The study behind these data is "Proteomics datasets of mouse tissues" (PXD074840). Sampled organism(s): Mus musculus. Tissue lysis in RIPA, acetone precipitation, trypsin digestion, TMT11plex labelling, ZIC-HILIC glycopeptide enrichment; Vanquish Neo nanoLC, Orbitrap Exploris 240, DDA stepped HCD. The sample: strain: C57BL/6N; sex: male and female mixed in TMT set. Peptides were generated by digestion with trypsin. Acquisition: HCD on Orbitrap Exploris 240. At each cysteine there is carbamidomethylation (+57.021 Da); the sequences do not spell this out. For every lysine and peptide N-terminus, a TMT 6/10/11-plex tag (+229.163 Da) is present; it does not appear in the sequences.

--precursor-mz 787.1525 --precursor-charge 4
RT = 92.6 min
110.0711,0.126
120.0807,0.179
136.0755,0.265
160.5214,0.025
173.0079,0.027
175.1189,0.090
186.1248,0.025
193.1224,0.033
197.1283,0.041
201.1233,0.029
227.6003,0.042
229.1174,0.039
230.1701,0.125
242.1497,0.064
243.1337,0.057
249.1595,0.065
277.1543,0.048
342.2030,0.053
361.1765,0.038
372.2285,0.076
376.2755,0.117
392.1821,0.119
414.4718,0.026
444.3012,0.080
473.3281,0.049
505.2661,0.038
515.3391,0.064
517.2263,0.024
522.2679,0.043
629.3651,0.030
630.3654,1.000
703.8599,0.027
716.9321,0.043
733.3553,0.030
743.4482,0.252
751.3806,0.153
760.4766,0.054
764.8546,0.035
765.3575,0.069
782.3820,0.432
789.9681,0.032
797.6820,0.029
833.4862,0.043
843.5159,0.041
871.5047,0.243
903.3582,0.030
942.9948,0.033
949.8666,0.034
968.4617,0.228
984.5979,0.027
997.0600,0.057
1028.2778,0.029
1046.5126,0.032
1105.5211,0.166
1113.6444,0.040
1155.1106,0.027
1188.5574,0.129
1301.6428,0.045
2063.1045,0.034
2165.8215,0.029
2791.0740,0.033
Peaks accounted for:
* 175.1189 = y1 +R
* 522.2679 = y4 +AFE
* 782.3820 = y6 +PY
* 968.4617 = y7 +W
* 1105.5211 = y8 +H
* 764.8546 = y11^2+ +YLM[Oxidation]
* 444.3012 = b2 +TL
* 515.3391 = b3 +A
* 630.3654 = b4 +D
* 743.4482 = b5 +L
* 871.5047 = b6 +Q
* 984.5979 = b7 +L
* 1113.6444 = b8 +E
* 765.3575 = y6-NH3
* 1188.5574 = y9-CH4SO
* 1301.6428 = y10-CH4SO
* 843.5159 = a6
* 201.1233 = DL-CO internal
* 229.1174 = DL internal
* 242.1497 = LQ internal
* 243.1337 = LE internal
* 249.1595 = YL-CO internal
* 277.1543 = YL internal
* 342.2030 = LDL internal
* 392.1821 = YLD internal
* 505.2661 = YLDL internal
* 110.0711 = Imm-H
* 120.0807 = Imm-F
* 136.0755 = Imm-Y
* 230.1701 = tag ion
Match: TLADLQLEYLDLYLM[Oxidation]HWPYAFER (99%)
Elemental formula: C146[13C]4H218N31[15N]O40S
Mass error: -0.8 ppm
Intensity explained: 76%
Backbone bonds with an ion: 13 of 22
Protein match: Aldo-keto reductase family 1 member A1 (Akr1a1, Q9JII6)
Position in protein: 98-120
Protein's organism: Mus musculus
Order not fixed by the main ion series: T1-L2, Y9-L12, Y13-M15, P18-Y19, A20-E22